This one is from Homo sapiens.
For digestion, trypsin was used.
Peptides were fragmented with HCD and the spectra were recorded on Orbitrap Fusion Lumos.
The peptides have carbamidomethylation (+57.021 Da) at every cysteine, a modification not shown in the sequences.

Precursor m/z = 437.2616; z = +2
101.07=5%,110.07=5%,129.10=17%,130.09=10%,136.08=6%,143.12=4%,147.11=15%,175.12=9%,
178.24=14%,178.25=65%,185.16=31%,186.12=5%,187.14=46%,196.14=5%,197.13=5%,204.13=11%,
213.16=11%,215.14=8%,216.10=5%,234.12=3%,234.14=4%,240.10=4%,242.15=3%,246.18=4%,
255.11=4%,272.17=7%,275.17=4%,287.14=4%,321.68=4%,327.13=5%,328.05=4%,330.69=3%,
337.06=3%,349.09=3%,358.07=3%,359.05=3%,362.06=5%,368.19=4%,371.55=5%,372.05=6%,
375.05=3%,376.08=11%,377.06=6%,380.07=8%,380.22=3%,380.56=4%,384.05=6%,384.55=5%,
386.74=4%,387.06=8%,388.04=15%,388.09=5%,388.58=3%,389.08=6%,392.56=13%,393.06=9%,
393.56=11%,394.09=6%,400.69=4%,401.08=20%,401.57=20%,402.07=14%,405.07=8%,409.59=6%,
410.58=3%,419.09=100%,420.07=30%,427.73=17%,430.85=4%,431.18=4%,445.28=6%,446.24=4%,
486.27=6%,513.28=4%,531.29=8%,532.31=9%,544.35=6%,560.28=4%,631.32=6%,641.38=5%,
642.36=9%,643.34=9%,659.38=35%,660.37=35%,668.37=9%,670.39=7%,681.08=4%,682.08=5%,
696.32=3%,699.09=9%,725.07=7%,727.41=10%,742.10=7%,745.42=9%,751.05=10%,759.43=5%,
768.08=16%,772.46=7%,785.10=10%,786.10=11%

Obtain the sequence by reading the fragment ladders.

Precursor m/z = 437.2616, charge = 2+, neutral mass = 872.509 Da.

y series, C-terminal end first, starting from the mass of water plus a proton (19.018):
y1 147.11: +128.09 = K
y2 204.13: +57.02 = G
y3 275.17: +71.04 = A
y5 544.35: +269.18 = tentatively L/I + R, order unknown
y6 659.38: +115.03 = D
y7 772.46: +113.08 = L/I
What remains between the final y ion and the whole peptide (MH+)? 101.06 = T

The b ions, taken from the N-terminus, build up from a proton (1.007):
b2 215.14: +214.13 = tentatively L/I + T, order unknown
b4 486.27: +271.13 = tentatively D + R, order unknown
b6 670.39: +184.12 = tentatively A + L/I, order unknown
b7 727.41: +57.02 = G
Interval from the last b ion to the full peptide (MH+ less H2O): 128.10 = K

Given the precursor mass, the b ion at 486.27 and the y ion at 544.35 break bonds that are 156.10 apart: R
Given the precursor mass, the b ion at 486.27 and the y ion at 275.17 break bonds that are 113.08 apart: L/I

The match is TIDRLAGK (calculated mass 872.508 Da). The masses do not tell L from I, so that choice is not read from the ladders.

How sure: 99%
Fragment annotation:
187.14,a2+
659.38,y6+
129.10,y1-H2O+
147.11,y1+
204.13,y2+
130.09,y1-NH3+
727.41,b7+
642.36,y6-NH3+
215.14,b2+
670.39,b6+
772.46,y7+
486.27,b4+
544.35,y5+
197.13,b2-H2O+
641.38,y6-H2O+
186.12,y2-H2O+
275.17,y3+
321.68,y6-NH3++
386.74,y7++